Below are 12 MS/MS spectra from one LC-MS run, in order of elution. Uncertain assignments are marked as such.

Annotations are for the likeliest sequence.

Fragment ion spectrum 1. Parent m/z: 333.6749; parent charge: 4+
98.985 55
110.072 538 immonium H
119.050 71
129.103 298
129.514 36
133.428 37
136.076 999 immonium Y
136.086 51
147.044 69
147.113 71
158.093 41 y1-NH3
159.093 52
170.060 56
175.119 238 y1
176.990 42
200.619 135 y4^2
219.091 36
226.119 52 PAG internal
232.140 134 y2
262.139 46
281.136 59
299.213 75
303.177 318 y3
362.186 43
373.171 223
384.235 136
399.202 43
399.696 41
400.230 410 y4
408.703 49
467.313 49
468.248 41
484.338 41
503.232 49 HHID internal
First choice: KHHIDHYPAGR picked at isotope +1 (85%)
Theoretical neutral mass: 1329.6691 Da; Protein's organism: Saccharomyces cerevisiae

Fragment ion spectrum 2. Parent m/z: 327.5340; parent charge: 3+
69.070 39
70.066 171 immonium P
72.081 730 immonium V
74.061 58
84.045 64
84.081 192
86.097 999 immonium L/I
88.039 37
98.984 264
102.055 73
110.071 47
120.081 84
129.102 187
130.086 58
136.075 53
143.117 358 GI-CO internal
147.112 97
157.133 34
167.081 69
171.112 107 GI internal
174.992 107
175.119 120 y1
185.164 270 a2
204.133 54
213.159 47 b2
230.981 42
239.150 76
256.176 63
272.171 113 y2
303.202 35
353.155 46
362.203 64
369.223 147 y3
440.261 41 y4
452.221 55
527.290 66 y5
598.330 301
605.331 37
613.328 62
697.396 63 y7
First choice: VLAGISAPPR (75%)

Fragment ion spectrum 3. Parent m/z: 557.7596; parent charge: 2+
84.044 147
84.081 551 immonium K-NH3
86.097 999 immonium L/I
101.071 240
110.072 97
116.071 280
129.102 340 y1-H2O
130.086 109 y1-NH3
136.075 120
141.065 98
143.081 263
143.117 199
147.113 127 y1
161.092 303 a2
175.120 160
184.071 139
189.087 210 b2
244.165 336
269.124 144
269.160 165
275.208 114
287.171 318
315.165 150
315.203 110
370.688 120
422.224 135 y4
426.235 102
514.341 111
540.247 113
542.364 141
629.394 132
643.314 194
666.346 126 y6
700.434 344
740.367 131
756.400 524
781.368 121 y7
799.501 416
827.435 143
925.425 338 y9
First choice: STGSDLMTSSK picked at isotope +1 (99%)
Theoretical neutral mass: 1112.5020 Da; Protein's organism: Saccharomyces cerevisiae

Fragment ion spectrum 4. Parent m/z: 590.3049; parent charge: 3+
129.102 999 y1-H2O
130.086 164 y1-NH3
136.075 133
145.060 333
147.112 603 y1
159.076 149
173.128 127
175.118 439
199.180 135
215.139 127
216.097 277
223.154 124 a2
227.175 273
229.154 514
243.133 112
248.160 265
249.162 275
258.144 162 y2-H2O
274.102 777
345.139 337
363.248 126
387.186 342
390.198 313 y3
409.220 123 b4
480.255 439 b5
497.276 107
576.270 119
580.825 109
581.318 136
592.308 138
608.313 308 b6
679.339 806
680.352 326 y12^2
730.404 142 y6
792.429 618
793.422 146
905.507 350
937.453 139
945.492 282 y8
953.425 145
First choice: HISAAQSQSQNLINEK picked at isotope +1 (90%)
Theoretical neutral mass: 1766.8911 Da; Protein's organism: Saccharomyces cerevisiae

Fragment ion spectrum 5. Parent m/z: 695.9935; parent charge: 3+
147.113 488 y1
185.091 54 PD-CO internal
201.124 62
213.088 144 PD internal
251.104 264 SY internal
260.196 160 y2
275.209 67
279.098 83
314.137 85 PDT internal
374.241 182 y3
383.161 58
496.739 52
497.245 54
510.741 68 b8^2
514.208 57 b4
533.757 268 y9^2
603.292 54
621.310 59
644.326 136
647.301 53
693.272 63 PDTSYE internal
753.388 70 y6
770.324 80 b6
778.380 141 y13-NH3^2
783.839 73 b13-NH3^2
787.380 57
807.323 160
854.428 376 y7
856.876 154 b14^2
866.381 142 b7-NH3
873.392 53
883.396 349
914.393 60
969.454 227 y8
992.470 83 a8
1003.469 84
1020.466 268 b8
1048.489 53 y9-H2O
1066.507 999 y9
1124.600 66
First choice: FN(deam)NHQQLHPDTSYENIK (50%) or FNN(deam)HQQLHPDTSYENIK (35%) or FNNHQ(deam)QLHPDTSYENIK (5%)
These differ only in where the modification sits.
Protein's organism: Saccharomyces cerevisiae

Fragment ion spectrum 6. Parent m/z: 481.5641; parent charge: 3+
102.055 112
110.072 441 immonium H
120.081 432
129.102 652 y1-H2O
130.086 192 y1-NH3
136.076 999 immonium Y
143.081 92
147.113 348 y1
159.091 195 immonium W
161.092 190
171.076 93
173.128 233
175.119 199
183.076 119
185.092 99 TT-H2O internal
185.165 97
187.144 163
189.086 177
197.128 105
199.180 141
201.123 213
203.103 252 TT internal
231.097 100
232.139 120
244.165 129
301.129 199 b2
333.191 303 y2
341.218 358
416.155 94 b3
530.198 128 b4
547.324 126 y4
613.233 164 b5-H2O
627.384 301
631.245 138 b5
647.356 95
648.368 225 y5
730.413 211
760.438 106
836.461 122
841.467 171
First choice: HYDNTYTTIWK picked at isotope +1 (99%)
Theoretical neutral mass: 1440.6674 Da; Protein's organism: Saccharomyces cerevisiae

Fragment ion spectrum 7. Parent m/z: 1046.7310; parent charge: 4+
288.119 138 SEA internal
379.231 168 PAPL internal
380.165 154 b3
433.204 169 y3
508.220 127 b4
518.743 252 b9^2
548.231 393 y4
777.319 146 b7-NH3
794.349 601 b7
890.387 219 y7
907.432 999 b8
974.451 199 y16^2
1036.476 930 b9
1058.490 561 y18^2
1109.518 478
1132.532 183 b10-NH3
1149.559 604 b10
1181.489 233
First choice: NHQQQSAIELSEASENAETPAPLTLENM(ox)DKLNDDEER picked at isotope +1 (85%)
Theoretical neutral mass: 4181.8931 Da; Protein's organism: Saccharomyces cerevisiae

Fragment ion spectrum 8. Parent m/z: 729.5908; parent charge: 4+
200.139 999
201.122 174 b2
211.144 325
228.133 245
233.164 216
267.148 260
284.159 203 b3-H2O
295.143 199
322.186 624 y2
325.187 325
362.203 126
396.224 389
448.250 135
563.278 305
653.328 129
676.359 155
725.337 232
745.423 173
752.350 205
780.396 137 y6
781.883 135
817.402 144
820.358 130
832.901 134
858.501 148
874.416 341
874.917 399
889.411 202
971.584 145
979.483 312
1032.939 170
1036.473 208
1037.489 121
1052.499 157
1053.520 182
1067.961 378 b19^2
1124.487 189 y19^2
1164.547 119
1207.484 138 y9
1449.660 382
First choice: ISTAFFIAGEELEGNKYC(mmts)DTNKDFR picked at isotope +1 (60%)

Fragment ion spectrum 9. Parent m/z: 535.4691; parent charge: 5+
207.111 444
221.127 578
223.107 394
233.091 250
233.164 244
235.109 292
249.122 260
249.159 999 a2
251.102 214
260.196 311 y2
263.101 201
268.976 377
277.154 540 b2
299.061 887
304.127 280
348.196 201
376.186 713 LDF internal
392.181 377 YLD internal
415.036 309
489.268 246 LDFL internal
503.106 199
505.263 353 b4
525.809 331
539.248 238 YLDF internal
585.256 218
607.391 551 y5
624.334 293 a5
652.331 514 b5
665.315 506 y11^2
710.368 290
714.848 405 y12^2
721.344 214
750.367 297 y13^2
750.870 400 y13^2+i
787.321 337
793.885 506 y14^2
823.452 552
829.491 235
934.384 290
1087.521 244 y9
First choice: LYLDFLSAYSAVNQGHC(mmts)HPHIIK picked at isotope +1 (90%)
Theoretical neutral mass: 2671.3039 Da; Protein's organism: Saccharomyces cerevisiae

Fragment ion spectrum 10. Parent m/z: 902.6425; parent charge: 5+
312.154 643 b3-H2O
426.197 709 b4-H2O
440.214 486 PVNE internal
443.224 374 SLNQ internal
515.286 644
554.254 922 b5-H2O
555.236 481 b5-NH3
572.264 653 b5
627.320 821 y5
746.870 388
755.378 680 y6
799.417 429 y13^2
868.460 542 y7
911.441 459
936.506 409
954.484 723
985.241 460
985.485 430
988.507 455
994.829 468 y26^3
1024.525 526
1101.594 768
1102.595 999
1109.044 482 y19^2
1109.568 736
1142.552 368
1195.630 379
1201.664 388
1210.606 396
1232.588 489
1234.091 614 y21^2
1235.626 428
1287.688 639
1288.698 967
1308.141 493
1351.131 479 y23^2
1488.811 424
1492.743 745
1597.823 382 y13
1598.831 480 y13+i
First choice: ESLNQPSTTKPVNEPALSFSYDSSSDKPLYDQLLQHLDSR picked at isotope +2 (30%) or ESLNQPSTTKPVN(deam)EPALSFSYDSSSDKPLYDQLLQHLDSR picked at isotope +1 (25%)
Either deamidation, or the instrument picked a heavier isotope.

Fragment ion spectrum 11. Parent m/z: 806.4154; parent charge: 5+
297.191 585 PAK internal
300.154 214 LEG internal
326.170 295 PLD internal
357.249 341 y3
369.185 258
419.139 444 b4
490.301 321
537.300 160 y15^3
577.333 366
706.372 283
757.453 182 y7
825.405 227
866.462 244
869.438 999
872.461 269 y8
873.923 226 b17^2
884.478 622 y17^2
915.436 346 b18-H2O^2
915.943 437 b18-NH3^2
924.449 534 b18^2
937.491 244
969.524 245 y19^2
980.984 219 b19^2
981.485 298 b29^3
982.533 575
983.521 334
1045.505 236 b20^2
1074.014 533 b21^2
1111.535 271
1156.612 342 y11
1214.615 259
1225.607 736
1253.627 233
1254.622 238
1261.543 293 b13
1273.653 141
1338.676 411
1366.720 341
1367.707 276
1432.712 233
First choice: SDDTPAKPSSSGMKPFLTLEGISAPLDKANVDTDAIIPK picked at isotope +1 (90%)
Theoretical neutral mass: 4026.0507 Da; Protein's organism: Saccharomyces cerevisiae

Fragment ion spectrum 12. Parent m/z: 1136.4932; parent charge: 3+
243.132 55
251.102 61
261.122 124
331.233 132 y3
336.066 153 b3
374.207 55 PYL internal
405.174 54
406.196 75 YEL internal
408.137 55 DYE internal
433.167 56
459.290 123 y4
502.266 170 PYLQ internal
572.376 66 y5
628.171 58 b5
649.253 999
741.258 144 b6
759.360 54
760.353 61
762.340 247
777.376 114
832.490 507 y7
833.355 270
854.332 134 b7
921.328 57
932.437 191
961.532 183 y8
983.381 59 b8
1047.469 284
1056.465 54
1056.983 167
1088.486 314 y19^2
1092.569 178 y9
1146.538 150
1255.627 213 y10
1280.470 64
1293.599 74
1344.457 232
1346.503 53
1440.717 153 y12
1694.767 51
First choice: C(mmts)ADYELLEFTPPSGM(ox)TC(mmts)GQYMEPYLQLAK picked at isotope +1 (98%)
Theoretical neutral mass: 3405.4446 Da; Protein's organism: Saccharomyces cerevisiae

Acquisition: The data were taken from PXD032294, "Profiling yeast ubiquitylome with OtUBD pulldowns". Biological source: Saccharomyces cerevisiae. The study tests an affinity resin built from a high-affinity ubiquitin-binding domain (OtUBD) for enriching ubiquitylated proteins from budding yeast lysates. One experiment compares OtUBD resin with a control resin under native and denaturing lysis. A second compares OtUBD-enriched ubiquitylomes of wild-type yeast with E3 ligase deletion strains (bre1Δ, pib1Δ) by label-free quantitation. Sample details: material: whole cell lysate, affinity pulldown eluate; medium: YPD; time: mid-exponential phase. Cleavage enzyme: trypsin. Mass spectrometer: Q Exactive.